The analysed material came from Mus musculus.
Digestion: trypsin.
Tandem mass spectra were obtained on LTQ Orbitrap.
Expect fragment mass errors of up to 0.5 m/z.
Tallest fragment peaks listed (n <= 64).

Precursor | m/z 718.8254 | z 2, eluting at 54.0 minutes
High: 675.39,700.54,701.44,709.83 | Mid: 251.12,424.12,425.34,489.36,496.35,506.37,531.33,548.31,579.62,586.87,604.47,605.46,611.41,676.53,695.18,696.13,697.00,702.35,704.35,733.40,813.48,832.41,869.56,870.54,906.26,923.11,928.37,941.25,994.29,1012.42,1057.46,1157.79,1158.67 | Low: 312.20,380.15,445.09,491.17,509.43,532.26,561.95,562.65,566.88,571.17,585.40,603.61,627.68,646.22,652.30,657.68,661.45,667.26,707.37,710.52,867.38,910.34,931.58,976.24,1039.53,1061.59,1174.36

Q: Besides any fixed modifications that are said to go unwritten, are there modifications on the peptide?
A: Yes, it bears a heavy SILAC label on R12.

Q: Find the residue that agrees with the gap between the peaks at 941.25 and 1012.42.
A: A difference of 71.17 is observed; it matches alanine (A), residue mass 71.04.

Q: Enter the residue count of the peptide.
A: 12 residues in total.

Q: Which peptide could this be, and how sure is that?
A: FMTEDTTDAPFR[+6.0201] 99%

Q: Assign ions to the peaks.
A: 251.12 a2; 380.15 b3; 425.34 y3; 491.17 b4-H2O; 496.35 y4; 509.43 b4; 611.41 y5; 707.37 b6-H2O; 709.83 precursor-H2O++; 813.48 y7; 910.34 y8-H2O; 928.37 y8; 941.25 b8; 994.29 b9-H2O; 1012.42 b9; 1039.53 y9-H2O; 1057.46 y9; 1158.67 y10

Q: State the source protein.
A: Leukocyte elastase inhibitor A (Serpinb1a, Q9D154), residues 175 to 186.

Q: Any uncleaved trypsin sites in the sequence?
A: There are none.